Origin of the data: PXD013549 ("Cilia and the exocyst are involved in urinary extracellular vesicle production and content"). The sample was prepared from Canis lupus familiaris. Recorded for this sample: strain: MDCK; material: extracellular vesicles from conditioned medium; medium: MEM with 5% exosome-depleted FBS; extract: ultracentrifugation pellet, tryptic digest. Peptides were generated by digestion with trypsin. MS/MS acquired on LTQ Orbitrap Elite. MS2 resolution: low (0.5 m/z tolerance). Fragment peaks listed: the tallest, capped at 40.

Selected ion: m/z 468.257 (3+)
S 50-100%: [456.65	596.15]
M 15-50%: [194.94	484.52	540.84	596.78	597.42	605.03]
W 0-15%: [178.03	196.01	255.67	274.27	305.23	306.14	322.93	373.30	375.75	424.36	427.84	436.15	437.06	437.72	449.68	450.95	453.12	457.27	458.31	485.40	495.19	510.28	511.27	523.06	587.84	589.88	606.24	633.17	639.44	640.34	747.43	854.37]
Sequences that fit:
#1 GHQLLSQEHVVR (99%)
Modified residues: none; Monoisotopic mass: 1401.7477 Da; Intensity explained: 43%; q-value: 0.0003; Measured neutral mass: 1401.749 Da
Identified fragments: 274.27 = y2+ +VR | 373.30 = y3+ +V | 510.28 = y4+ +H | 255.67 = y4++ | 639.44 = y5+ +E | 854.37 = y7+ +SQ | 427.84 = y7++ | 484.52 = y8++ +L | 540.84 = y9++ +L | 605.03 = y10++ +Q | 194.94 = b2+ +GH | 322.93 = b3+ +Q | 436.15 = b4+ +L | 306.14 = b3-NH3+ | 437.06 = b4+ isotope | 511.27 = y4+ isotope